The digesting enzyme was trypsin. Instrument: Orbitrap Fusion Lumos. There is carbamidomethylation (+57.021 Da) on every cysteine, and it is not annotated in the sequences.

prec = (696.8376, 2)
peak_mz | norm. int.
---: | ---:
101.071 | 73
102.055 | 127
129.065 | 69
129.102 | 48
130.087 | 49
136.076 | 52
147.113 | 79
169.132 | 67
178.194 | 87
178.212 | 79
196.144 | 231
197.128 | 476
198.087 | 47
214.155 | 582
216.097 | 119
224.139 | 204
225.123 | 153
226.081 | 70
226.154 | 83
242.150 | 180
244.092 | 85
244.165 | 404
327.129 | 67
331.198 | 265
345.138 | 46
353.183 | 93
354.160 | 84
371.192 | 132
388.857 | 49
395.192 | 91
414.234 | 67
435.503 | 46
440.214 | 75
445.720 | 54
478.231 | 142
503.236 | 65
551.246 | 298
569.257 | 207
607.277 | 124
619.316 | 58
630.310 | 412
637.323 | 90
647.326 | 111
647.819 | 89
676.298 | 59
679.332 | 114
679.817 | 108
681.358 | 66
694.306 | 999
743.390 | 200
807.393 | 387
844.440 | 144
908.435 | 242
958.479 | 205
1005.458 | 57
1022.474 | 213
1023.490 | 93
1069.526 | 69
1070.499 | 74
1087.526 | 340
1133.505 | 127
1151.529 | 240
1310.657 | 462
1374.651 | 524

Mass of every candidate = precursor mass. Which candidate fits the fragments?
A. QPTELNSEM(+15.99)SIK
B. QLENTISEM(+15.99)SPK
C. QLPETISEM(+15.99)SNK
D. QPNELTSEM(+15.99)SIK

B, sequence QLENTISEM(+15.99)SPK.

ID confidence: 99%
Identified fragments: 694.306 is y6+ | 214.155 is a2+ | 630.310 is y6-CH4SO+ | 244.165 is y2+ | 807.393 is y7+ | 1087.526 is y10-CH4SO+ | 331.198 is y3+ | 908.435 is y8+ | 1151.529 is y10+ | 1022.474 is y9+ | 569.257 is b5-NH3+ | 958.479 is y9-CH4SO+ | 224.139 is b2-H2O+ | 743.390 is y7-CH4SO+ | 242.150 is b2+ | 225.123 is b2-NH3+ | 844.440 is y8-CH4SO+ | 478.231 is y4+ | 371.192 is b3+ | 102.055 is E immonium | 1133.505 is y10-H2O+ | 607.277 is y5+ | 216.097 is internal-NT | 353.183 is b3-H2O+ | 395.192 is y7-H2O++ | 244.092 is internal-EN | 354.160 is b3-NH3+ | 226.154 is y2-H2O+ | 147.113 is y1+ | 101.071 is a1+ | 226.081 is internal-EN-H2O | 327.129 is internal-ENT-H2O | 414.234 is y4-CH4SO+ | 681.358 is b6-H2O+ | 503.236 is y9-NH3++ | 676.298 is y6-H2O+ | 1005.458 is y9-NH3+ | 445.720 is y8-H2O++ | 130.087 is y1-NH3+ | 129.102 is y1-H2O+ | 198.087 is internal-NT-H2O | 345.138 is internal-ENT